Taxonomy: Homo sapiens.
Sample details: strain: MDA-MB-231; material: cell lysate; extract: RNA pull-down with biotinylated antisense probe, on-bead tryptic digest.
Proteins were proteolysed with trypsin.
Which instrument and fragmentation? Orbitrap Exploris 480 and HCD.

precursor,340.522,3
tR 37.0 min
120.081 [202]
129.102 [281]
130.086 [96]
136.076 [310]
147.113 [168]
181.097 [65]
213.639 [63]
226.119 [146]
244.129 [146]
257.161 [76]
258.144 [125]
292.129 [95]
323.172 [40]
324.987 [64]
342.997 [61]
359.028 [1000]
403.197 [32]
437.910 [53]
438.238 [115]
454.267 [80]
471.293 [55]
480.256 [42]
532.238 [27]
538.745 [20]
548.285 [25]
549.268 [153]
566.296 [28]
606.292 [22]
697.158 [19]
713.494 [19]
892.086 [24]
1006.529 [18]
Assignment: KDPLQYQK (confidence 99%)
Formula: C46H74N12O14
Bond coverage: 4 of 7
Species: Homo sapiens
Observed mass: 1018.544 Da
Residues whose order the peaks leave open: K1-D2, P3-L4, Y6-Q7
Peaks accounted for:
120.081 [202] (n/a)
129.102 [281] (y1-H2O)
130.086 [96] (y1-NH3)
136.076 [310] (immonium Y)
147.113 [168] (y1)
181.097 [65] (n/a)
213.639 [63] (n/a)
226.119 [146] (b2-H2O)
244.129 [146] (b2)
257.161 [76] (y2-H2O)
258.144 [125] (y2-NH3)
292.129 [95] (n/a)
323.172 [40] (b3-H2O)
324.987 [64] (n/a)
342.997 [61] (n/a)
359.028 [1000] (n/a)
403.197 [32] (n/a)
437.910 [53] (n/a)
438.238 [115] (y3)
454.267 [80] (b4)
471.293 [55] (n/a)
480.256 [42] (n/a)
532.238 [27] (n/a)
538.745 [20] (n/a)
548.285 [25] (y4-H2O)
549.268 [153] (y4-NH3)
566.296 [28] (y4)
606.292 [22] (n/a)
697.158 [19] (n/a)
713.494 [19] (n/a)
892.086 [24] (n/a)
1006.529 [18] (n/a)